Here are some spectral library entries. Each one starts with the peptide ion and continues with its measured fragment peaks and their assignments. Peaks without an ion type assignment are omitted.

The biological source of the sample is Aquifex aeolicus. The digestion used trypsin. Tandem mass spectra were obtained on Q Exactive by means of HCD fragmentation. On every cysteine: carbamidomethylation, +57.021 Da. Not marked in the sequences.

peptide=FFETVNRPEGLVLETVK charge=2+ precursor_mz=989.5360
246.180 418 y2
267.150 322 a2
295.144 361 b2
347.228 655 y3
424.184 153 b3
476.272 357 y4
589.358 428 y5
645.830 351 b11(2+)
695.363 374 b12(2+)
777.942 222 y14(2+)
816.431 203 b14(2+)
857.944 177 b15-18(2+)
858.432 160 b15-17(2+)
894.453 383 b7
981.027 801 precursor-17(2+)
1084.626 260 y10
1120.552 293 b9
1290.666 521 b11
1361.722 156 a12
1389.721 999 b12
1474.811 162 a13
1502.805 481 b13
1603.847 160 a14
1631.833 569 b14
1732.898 324 b15
1803.964 200 a16
1831.964 301 b16
Probability: 0.99

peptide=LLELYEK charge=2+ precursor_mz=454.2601
199.180 999 a2
215.138 163 int. LE-28
227.175 275 b2
243.134 225 int. LE
249.160 67 int. LY-28
276.156 304 y2
277.155 94 int. LY
293.113 142 int. YE
356.218 122 b3
388.188 76 int. ELY-18
406.199 117 int. ELY
439.218 335 y3
552.304 301 y4
663.333 304 y5-18
681.346 998 y5
794.428 673 y6
Probability: 0.99

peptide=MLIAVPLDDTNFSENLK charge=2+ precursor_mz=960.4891
185.128 69 int. IA
217.137 136 a2
245.131 265 b2
284.197 88 int. IAV
298.212 74 int. LIA
358.215 274 b3
397.281 52 int. LIAV
401.258 56 a4
429.252 307 b4
500.326 58 a5
528.321 52 b5
590.314 56 y5
696.836 109 y12(2+)
737.381 40 y6
851.425 30 y7
952.472 71 y8
1067.499 63 y9
1182.525 67 y10
1295.612 34 y11
1374.654 41 y12-18
1375.644 77 y12-17
1392.664 999 y12
1491.736 75 y13
1562.769 61 y14
Probability: 0.99

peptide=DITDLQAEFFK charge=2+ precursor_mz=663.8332
201.123 999 a2
215.139 44 int. IT
217.081 71 int. TD
229.118 278 b2
242.150 32 int. LQ
294.180 91 y2
312.156 35 b3-18
330.165 85 b3
357.178 31 int. DLQ
441.249 132 y3
445.193 69 b4
570.293 89 y4
641.330 185 y5
751.375 33 y6-18
752.363 77 y6-17
769.387 167 y6
882.472 172 y7
997.499 169 y8
1098.546 418 y9
Probability: 0.99

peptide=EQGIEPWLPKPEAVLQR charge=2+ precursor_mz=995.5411
175.119 70 y1
226.155 44 int. PK
240.099 48 b2-18
243.134 46 int. IE
256.146 38 int. PW-28
258.108 60 b2
284.139 81 int. PW
297.120 100 b3-18
315.130 134 b3
397.223 91 int. PWL
400.220 63 a4
410.201 89 b4-18
416.261 34 y3
428.215 59 b4
526.267 49 int. IEPW
539.246 42 b5-18
557.261 87 b5
575.855 45 y10(2+)
586.365 50 y5
717.417 387 y12(2+)
772.929 85 y13-18(2+)
781.944 95 y13(2+)
812.466 241 y7
822.387 46 b7-18
840.394 55 b7
866.996 67 y15(2+)
867.491 93 y15(2+) isotope
940.548 33 y8
953.473 142 b8
986.538 218 precursor-18(2+)
1037.609 999 y9
1150.699 138 y10
1336.765 52 y11
1433.826 563 y12
1562.874 105 y13
1563.887 145 y13 isotope
Probability: 0.99

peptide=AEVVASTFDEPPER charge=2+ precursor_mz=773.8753
201.087 873 b2
300.155 638 b3
498.267 786 y4
889.401 279 y7
990.459 327 y8
1077.487 824 y9
1148.529 999 y10
1247.593 471 y11
Probability: 0.99